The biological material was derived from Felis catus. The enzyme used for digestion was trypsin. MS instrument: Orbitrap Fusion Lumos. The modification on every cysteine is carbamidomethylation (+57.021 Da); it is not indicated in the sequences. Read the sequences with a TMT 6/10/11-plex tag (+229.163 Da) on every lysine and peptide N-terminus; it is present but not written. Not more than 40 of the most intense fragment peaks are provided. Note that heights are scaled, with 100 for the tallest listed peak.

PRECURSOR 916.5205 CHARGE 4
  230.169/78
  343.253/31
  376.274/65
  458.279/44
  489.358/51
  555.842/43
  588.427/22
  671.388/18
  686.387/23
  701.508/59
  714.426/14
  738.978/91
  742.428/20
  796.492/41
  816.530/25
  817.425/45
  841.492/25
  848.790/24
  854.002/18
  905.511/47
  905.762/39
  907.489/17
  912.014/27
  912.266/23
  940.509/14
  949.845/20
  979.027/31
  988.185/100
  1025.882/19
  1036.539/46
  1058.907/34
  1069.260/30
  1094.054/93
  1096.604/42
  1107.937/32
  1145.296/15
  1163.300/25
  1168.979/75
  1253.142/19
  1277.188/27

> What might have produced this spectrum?
IDGNLVIRPYTPVSSDDDKGFVDLVIK (99%)

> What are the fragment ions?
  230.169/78 [cleaved tag]
  343.253/31 [b1]
  376.274/65 [y1]
  458.279/44 [b2]
  489.358/51 [y2]
  555.842/43 [b8(2+)]
  588.427/22 [y3]
  671.388/18 [none]
  686.387/23 [none]
  701.508/59 [y4]
  714.426/14 [a5]
  738.978/91 [y9(2+)]
  742.428/20 [b5]
  796.492/41 [y10(2+)]
  816.530/25 [y5]
  817.425/45 [none]
  841.492/25 [b6]
  848.790/24 [b19(3+)]
  854.002/18 [y11(2+)]
  905.511/47 [none]
  905.762/39 [none]
  907.489/17 [none]
  912.014/27 [precursor-H2O(4+)]
  912.266/23 [precursor-NH3(4+)]
  940.509/14 [none]
  949.845/20 [b22(3+)]
  979.027/31 [b16(2+)]
  988.185/100 [b23(3+)]
  1025.882/19 [b24(3+)]
  1036.539/46 [b17(2+)]
  1058.907/34 [b25(3+)]
  1069.260/30 [y25(3+)]
  1094.054/93 [b18(2+)]
  1096.604/42 [y16(2+)]
  1107.937/32 [none]
  1145.296/15 [none]
  1163.300/25 [none]
  1168.979/75 [none]
  1253.142/19 [none]
  1277.188/27 [y19(2+)]

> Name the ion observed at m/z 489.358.
m/z 489.358 corresponds to y2, i.e. the last 2 residues (IK), charge 1+.